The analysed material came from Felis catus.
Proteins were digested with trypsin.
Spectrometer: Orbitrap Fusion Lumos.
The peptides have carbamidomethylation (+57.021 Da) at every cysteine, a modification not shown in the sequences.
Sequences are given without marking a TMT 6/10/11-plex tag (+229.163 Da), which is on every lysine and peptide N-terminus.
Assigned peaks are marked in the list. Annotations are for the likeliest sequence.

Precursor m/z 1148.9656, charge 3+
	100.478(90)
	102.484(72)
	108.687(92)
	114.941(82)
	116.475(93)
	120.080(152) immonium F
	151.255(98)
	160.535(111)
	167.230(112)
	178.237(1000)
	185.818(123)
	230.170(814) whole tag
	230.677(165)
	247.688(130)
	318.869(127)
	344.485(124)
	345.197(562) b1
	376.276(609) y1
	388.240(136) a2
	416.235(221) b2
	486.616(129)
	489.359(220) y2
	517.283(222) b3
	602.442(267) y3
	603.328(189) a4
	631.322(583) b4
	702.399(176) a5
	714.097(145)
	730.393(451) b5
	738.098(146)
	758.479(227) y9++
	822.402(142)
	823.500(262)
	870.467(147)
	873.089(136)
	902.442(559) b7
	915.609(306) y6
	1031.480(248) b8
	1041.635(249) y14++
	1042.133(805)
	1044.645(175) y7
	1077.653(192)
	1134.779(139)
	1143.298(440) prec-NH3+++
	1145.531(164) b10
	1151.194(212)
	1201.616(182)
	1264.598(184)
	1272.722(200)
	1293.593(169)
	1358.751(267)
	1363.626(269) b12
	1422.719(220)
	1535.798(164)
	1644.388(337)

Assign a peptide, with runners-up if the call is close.
DATNVGDEGGFAPNILENKEALELLK 99%

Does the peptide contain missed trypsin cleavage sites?
No cut occurred after K19, so the count is 1.

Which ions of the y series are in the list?
y1, y2, y3, y6, y7, y9 and y14.

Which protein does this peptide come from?
phosphopyruvate hydratase (ENO1, A0ABI8AHC4), residues 203 to 228.